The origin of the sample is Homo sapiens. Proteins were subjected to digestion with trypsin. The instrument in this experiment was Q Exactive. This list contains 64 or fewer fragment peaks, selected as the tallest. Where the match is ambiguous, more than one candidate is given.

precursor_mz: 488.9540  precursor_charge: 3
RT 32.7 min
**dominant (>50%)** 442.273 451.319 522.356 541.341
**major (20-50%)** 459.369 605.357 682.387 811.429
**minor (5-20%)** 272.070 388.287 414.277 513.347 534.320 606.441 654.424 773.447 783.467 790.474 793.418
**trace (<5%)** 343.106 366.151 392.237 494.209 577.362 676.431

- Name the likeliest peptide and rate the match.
  [TMTpro]-HVIEC[Carbamidomethyl]AK[TMTpro] (confidence 0.99)

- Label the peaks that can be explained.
  y1 (451.319); y2 (522.356); y3 (682.387); y4 (811.429); b1 (442.273); b2 (541.341); b3 (654.424); b4 (783.467); b4^2 (392.237); y4-H2O (793.418); a1 (414.277); a2 (513.347)